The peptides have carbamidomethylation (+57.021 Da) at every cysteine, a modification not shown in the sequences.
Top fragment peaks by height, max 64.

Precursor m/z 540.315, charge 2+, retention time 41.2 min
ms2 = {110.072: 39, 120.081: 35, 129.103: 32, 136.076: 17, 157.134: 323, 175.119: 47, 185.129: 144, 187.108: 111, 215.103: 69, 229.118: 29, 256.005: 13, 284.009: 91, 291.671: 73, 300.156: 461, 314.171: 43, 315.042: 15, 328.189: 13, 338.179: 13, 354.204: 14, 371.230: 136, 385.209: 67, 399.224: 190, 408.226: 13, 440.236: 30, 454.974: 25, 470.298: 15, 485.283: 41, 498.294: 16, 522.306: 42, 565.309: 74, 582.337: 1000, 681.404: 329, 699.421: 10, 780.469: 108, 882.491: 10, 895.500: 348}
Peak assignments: {"y1": 175.12, "y4": 485.28, "y5": 582.34, "y5++": 291.67, "y6": 681.40, "y7": 780.47, "y8": 895.50, "b2": 185.13, "b3": 300.16, "b4": 399.22, "b5": 498.29, "y5-NH3": 565.31, "a2": 157.13, "a4": 371.23, "a5": 470.30, "int(DV-CO)": 187.11, "int(DV)": 215.10, "int(ID)": 229.12, "int(DVV)": 314.17, "int(IDV)": 328.19, "int(VPPN)": 408.23}
Top hit: AIDVVPPNVR
Estimated probability: 99%
Lower-ranked matches: none
Elemental formula: C48H82N14O14
Calculated monoisotopic mass: 1078.6135 Da
Backbone bonds with an ion: 6 of 9
Taxon: Homo sapiens
Neutral mass: 1078.615 Da

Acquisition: The biological source of the sample is Homo sapiens. Fragmentation technique: HCD.